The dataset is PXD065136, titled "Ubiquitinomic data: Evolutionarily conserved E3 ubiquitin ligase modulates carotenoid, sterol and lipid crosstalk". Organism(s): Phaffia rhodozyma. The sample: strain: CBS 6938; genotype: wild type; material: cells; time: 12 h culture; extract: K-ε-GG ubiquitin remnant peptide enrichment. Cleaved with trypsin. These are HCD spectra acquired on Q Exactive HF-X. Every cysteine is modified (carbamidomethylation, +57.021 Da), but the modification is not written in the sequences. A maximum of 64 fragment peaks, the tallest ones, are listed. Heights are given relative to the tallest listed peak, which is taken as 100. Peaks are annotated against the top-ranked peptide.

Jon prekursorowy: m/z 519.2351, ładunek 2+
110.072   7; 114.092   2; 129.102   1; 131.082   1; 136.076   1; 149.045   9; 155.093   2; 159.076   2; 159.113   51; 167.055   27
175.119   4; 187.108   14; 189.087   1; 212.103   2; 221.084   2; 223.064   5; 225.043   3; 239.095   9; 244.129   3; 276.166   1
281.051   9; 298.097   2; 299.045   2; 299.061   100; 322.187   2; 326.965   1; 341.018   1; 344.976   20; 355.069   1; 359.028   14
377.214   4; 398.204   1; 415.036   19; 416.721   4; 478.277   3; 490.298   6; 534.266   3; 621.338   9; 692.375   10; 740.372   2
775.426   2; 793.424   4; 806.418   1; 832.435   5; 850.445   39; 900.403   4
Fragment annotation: 175.119 (y1 +R) | 322.187 (y2 +F) | 478.277 (y4 +GV) | 740.372 (y6 +FD) | 900.403 (y7 +C) | 298.097 (b2 +HC) | 110.072 (H immonium)
Sequence: HCFDGVFR
Confidence: probable
Modifications: only the fixed ones
Theoretical neutral mass: 1036.4549 Da
Explained intensity: 6%
Bonds covered: 5 of 7
Species: Phaffia rhodozyma
Order not shown by the fragments: F3-D4, G5-V6
Probable second peptide in the scan: SVGTAMLTTR (2+), giving 187.108 (b2) | 244.129 (b3) | 276.166 (y2) | 377.214 (y3) | 490.298 (y4) | 621.338 (y5) | 692.375 (y6) | 793.424 (y7) | 850.445 (y8)